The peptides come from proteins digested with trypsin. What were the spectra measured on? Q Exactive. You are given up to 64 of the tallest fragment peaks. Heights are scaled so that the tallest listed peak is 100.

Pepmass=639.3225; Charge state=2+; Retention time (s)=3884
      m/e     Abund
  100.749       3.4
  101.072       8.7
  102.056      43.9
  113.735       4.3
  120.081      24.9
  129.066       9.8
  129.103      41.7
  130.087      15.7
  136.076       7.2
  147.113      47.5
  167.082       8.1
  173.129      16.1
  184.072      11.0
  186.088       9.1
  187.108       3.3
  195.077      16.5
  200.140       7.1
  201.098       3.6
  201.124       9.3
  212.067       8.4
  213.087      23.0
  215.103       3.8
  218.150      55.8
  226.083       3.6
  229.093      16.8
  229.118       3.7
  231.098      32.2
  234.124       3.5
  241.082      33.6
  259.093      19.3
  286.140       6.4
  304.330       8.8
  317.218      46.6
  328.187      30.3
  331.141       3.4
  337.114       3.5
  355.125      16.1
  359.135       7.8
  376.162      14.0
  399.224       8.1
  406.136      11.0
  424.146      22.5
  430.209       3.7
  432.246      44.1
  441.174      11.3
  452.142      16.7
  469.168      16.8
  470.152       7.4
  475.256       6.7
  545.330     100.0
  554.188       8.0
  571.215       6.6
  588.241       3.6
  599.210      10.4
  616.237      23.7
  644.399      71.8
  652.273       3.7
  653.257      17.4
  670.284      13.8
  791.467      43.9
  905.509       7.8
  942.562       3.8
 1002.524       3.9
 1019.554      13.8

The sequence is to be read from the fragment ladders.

The precursor at m/z 639.3225 with charge 2+ has a neutral mass of 1276.630 Da.

Reading from the C-terminal end, the y series starts at water plus a proton (19.018):
y1 147.113: +128.095 = K
y2 218.150: +71.037 = A
y3 317.218: +99.068 = V
y4 432.246: +115.028 = D
y5 545.330: +113.084 = L/I
y6 644.399: +99.069 = V
y7 791.467: +147.068 = F
y8 905.509: +114.042 = N
y9 1019.554: +114.045 = N
Spacing between the final y ion and MH+: 258.08 = perhaps E + E

These steps get as far as [258.08 Da]NNFVLDVAK, leaving the gaps open. L is written for L/I.

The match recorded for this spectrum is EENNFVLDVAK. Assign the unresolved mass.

258.08 = EE (calculated 258.085)
Peptide mass: 1276.630 Da (calculated).

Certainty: almost certain
Assigned peaks:
147.113 y1
218.150 y2
317.218 y3
432.246 y4
545.330 y5
644.399 y6
791.467 y7
905.509 y8
1019.554 y9
259.093 b2
129.103 y1-18
130.087 y1-17
200.140 y2-18
201.124 y2-17
1002.524 y9-17
241.082 b2-18
355.125 b3-18
469.168 b4-18
470.152 b4-17
616.237 b5-18
102.056 a1
231.098 a2
187.108 int. DV-28
201.098 int. NN-28
215.103 int. DV
229.093 int. NN
229.118 int. LD
286.140 int. DVA
328.187 int. VLD
376.162 int. NNF
399.224 int. LDVA
475.256 int. FVLD
120.081 imm(F)